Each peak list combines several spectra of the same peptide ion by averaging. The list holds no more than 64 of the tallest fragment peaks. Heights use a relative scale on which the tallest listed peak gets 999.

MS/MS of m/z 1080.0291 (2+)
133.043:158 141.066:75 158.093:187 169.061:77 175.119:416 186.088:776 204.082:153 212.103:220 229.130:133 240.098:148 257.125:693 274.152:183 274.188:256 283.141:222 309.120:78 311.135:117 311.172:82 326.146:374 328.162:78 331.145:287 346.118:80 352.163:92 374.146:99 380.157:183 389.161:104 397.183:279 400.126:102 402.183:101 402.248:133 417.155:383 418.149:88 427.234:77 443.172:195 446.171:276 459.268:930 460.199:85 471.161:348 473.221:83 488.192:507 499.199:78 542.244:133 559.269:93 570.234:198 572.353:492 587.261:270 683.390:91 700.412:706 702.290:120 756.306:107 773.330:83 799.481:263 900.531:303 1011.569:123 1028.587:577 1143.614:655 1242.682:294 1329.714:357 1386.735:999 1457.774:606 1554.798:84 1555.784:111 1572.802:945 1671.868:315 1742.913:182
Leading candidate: NAAC(cam)AVDAGSVDQTVQLGQVR
Match confidence: secure
Mods: carbamidomethylation on C4; Elemental formula: C87H147N29O33S; Theoretical neutral mass: 2158.0437 Da; Intensity explained: 84%; Bond coverage: 19 of 20; Species: Escherichia coli; Residues whose order the peaks leave open: N1-A2
Annotated peaks: 133.043 is immonium C(cam); 158.093 is a2; 169.061 is b2-NH3; 175.119 is y1; 186.088 is b2; 229.130 is a3; 240.098 is b3-NH3; 257.125 is b3; 274.188 is y2; 331.145 is internal-C(cam)AV; 374.146 is internal-AAC(cam)A; 389.161 is a4; 400.126 is b4-NH3; 402.183 is internal-AC(cam)AV; 402.248 is y3; 417.155 is b4; 427.234 is internal-QLGQ; 446.171 is internal-C(cam)AVD; 459.268 is y4; 460.199 is a5; 471.161 is b5-NH3; 488.192 is b5; 559.269 is a6; 570.234 is b6-NH3; 572.353 is y5; 587.261 is b6; 683.390 is y6-NH3; 700.412 is y6; 702.290 is b7; 756.306 is b8-NH3; 773.330 is b8; 799.481 is y7; 900.531 is y8; 1011.569 is y9-NH3; 1028.587 is y9; 1143.614 is y10; 1242.682 is y11; 1329.714 is y12; 1386.735 is y13; 1457.774 is y14; 1554.798 is y15-H2O; 1555.784 is y15-NH3; 1572.802 is y15; 1671.868 is y16; 1742.913 is y17

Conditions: Sampled organism(s): Escherichia coli. Fragment ions were generated by HCD.